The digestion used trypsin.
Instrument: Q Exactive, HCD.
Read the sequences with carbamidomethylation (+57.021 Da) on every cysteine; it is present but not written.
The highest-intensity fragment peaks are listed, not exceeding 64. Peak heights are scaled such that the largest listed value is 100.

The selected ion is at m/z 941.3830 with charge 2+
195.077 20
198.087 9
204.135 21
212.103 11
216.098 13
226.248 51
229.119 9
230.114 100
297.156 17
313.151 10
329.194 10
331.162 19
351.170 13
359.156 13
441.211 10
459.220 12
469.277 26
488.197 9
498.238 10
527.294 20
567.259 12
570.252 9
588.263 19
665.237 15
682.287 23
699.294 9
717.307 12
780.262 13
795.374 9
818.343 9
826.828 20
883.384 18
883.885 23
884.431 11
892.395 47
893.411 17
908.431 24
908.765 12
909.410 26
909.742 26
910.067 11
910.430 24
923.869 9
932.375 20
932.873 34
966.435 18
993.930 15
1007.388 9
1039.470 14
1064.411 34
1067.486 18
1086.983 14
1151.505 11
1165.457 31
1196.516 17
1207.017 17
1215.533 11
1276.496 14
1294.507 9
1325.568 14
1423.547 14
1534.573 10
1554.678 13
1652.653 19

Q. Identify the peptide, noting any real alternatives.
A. TQTQEETGNLDS[+79.9663]FM[+15.9949]GK
Reliability: 99%
Alternative assignments: none

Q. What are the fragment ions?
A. 204.135 (y2) | 212.103 (b2-H2O) | 229.119 (internal LD) | 230.114 (b2) | 313.151 (b3-H2O) | 331.162 (b3) | 351.170 (y3) | 359.156 (internal TQE) | 441.211 (b4-H2O) | 459.220 (b4) | 488.197 (internal TQEE) | 498.238 (y4) | 567.259 (y5-H3PO4) | 570.252 (b5-H2O) | 588.263 (b5) | 665.237 (y5) | 682.287 (y6-H3PO4) | 699.294 (b6-H2O) | 717.307 (b6) | 780.262 (y6) | 795.374 (y7-H3PO4) | 826.828 (y14 2+) | 892.395 (precursor-H3PO4 2+) | 909.410 (y8-H3PO4) | 932.375 (precursor-H2O 2+) | 932.873 (precursor-NH3 2+) | 966.435 (y9-H3PO4) | 1007.388 (y8) | 1064.411 (y9) | 1067.486 (y10-H3PO4) | 1165.457 (y10) | 1196.516 (y11-H3PO4) | 1276.496 (y11-H2O) | 1294.507 (y11) | 1325.568 (y12-H3PO4) | 1423.547 (y12) | 1534.573 (y13-NH3) | 1554.678 (y14-H3PO4) | 1652.653 (y14)